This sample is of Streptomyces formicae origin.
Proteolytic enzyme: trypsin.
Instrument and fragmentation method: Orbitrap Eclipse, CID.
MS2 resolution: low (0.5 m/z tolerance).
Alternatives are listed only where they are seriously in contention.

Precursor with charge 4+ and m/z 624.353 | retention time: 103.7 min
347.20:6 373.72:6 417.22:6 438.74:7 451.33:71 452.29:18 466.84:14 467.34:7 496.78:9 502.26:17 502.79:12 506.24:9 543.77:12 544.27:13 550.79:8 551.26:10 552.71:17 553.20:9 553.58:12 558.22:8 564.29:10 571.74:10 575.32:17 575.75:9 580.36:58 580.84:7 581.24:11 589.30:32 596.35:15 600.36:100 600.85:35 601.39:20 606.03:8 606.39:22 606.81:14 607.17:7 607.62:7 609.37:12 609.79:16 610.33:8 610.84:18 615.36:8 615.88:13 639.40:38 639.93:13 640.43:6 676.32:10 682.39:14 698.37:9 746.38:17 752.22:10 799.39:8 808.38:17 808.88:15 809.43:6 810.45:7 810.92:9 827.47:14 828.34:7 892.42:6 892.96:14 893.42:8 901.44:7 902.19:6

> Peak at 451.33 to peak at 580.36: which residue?
That is a gap of 129.03, so it matches glutamate (E) (residue mass 129.04).

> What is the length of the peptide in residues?
19 residues long.

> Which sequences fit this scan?
#1 [TMTpro]-AEVAAEGATLGEVIADLEK[TMTpro] [near certain]

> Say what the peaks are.
600.36 is b10-H2O++; 451.33 is y1+; 580.36 is y2+; 639.40 is y9++; 452.29 is y1+ M+1; 808.38 is y4+ or b14++; 746.38 is b5+ or y11++; 552.71 is b9++; 609.37 is b10++; 810.92 is y13++; 347.20 is y3++; 892.42 is b16-H2O++

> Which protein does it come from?
MoaD and/or ThiS family protein (KY5_3671c, A0A291QAG8), residues 19 to 37.

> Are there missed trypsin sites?
None present.

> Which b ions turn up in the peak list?
b9 and b10.